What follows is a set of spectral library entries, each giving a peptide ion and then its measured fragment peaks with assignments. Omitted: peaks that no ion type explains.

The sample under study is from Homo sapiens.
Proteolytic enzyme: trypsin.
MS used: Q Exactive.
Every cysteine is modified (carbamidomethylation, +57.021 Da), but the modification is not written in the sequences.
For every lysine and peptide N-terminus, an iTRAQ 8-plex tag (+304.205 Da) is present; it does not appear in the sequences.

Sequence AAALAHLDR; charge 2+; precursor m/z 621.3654
110.072 81 immonium H
112.087 6 immonium R-NH3
143.082 8 int. AA
158.092 9 y1-NH3
175.119 100 y1
209.103 13 int. AH
223.155 10 int. HL-CO
251.150 19 int. HL
290.145 8 y2
322.187 11 int. LAH
348.251 7 a1
366.177 8 int. HLD
376.246 59 b1
403.230 9 y3
420.251 7 b6++
447.284 24 b2
518.321 28 b3
523.261 10 y4-NH3
540.285 11 y4
611.325 17 y5
631.407 22 b4
702.444 31 b5
724.409 9 y6
795.446 20 y7
866.484 39 y8
Confidence in the match: 99%

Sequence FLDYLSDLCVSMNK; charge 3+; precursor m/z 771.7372
104.053 15 immonium M
133.043 38 immonium C(cam)
136.076 100 immonium Y
305.208 36 whole tag
451.314 95 y1
452.275 36 b1
565.357 70 b2
680.385 92 b3
696.399 13 y3
783.428 51 y4
843.446 62 b4
882.488 14 y5
956.531 15 b5
1158.587 35 b7
Confidence in the match: 99%